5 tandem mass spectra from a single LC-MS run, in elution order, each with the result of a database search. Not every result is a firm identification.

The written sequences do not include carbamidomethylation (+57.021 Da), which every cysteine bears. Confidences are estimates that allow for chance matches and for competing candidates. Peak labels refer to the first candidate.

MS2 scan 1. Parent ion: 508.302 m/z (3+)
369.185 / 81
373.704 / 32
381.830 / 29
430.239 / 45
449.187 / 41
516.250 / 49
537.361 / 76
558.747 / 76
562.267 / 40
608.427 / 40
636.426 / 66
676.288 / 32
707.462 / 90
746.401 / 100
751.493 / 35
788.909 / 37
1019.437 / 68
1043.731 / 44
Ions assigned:
y4	430.239
b5	537.361
b6 +V	636.426
b7 +A	707.462
a6	608.427
Top candidate: RLIPGVAAPAFPGTR
ID confidence: likely, 80%
Next best: none of these (long shot, 20%)

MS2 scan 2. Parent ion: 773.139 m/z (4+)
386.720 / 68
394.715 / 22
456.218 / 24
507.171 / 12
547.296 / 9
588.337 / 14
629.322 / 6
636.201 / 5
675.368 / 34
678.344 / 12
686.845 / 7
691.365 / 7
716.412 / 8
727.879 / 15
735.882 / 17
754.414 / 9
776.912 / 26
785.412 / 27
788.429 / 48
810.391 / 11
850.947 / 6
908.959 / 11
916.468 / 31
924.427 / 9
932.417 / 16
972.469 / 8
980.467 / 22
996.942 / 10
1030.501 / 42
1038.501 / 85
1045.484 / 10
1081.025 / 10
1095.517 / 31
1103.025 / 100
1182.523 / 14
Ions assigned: nothing assigned
Top candidate: no reliable match

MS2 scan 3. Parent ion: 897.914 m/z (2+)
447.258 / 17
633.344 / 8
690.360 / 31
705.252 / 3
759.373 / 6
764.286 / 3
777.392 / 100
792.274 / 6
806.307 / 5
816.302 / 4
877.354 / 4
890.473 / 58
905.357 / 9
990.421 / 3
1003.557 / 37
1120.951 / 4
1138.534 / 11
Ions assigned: nothing assigned
Top candidate: no peptide assigned

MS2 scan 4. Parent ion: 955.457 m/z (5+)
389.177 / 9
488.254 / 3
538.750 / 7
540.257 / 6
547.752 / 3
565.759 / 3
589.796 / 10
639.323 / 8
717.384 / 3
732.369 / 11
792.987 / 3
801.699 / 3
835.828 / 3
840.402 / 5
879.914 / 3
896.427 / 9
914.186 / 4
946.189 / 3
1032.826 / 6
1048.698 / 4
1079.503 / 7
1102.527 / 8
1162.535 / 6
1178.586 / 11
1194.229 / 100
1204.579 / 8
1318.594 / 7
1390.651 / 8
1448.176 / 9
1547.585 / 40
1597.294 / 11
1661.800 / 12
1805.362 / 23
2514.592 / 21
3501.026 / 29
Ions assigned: nothing assigned
Top candidate: unidentified

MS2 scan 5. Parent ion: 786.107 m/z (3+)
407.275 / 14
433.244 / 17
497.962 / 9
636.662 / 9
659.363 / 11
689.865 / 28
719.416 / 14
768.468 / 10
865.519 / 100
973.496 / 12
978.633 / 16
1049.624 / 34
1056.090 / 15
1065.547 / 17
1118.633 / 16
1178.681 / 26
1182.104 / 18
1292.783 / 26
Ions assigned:
y6	768.468
y7 +P	865.519
y9 +AL	1049.624
y10 +E	1178.681
b9	1065.547
b12^2 +IEA	689.865
internal-PTFILF	719.416
Top candidate: YPSLANKYQIEALPTFILFK
ID confidence: very likely, 90%
PTMs: none
Formula: C115H174N24O29

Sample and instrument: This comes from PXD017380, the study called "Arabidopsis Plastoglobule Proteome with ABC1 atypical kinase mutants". The sample comes from Arabidopsis thaliana. The peptides come from proteins digested with trypsin. MS used: Q Exactive.